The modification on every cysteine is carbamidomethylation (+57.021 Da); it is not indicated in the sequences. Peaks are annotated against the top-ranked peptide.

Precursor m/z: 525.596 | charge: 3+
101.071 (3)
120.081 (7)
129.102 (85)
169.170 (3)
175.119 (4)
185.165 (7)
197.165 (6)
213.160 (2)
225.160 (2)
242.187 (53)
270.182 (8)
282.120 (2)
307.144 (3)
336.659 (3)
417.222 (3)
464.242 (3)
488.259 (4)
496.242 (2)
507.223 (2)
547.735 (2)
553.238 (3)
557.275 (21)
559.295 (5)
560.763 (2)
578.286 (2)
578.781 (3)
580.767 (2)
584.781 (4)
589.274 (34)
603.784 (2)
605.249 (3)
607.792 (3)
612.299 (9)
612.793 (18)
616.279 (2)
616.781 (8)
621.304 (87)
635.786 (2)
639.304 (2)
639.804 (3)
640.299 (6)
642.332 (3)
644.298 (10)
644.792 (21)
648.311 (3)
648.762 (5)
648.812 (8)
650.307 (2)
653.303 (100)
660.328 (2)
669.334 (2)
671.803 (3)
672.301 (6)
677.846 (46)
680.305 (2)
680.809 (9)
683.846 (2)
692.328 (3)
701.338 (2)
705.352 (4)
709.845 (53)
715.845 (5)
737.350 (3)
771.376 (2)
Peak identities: no assignments
Call: none found
Neutral mass: 1573.766 Da

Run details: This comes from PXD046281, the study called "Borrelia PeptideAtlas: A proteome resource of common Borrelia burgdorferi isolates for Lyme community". The analysed material came from Borreliella burgdorferi. Recorded for this sample: run type: fraction series; strain: B31-5A4; extract: total proteome, high pH reversed-phase fractionation; fraction: fraction 7.